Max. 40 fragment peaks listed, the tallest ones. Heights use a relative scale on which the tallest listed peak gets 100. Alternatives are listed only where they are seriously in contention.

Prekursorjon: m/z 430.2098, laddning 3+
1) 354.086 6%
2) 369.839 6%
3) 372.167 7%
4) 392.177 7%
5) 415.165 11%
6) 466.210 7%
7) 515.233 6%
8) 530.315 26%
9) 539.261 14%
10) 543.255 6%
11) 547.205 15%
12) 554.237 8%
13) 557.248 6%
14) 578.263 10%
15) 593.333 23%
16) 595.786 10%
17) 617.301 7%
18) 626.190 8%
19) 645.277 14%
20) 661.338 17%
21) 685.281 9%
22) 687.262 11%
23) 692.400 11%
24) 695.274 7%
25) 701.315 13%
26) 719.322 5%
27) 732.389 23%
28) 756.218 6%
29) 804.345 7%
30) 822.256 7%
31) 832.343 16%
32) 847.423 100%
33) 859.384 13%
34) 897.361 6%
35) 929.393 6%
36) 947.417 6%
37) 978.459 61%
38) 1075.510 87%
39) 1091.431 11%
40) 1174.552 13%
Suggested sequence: VNPMDAMVHFK - firm
Modified residues: none
Theoretical neutral mass: 1287.6104 Da
Precursor error: -2.2 ppm
Order not fixed by the main ion series: V1-N2, V8-K11
Fragment assignments: int. PMDA (415.165) | y4 (530.315) | b5 (557.248) | int. PMDAMV (645.277) | y5 (661.338) | y6 (732.389) | y7 (847.423) | y8 (978.459) | y9 (1075.510)

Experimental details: The sample was sourced from Phytophthora nicotianae. Sample details: material: zoospore flagella membrane fraction; time: zoospore stage; medium: V8 liquid medium, then 2% water agar for 7 days, zoospores released in water; extract: membrane-enriched (Mem-PER), SDS-PAGE gel band in-gel tryptic digest. Proteins were cut into peptides with trypsin. Instrument: timsTOF Pro.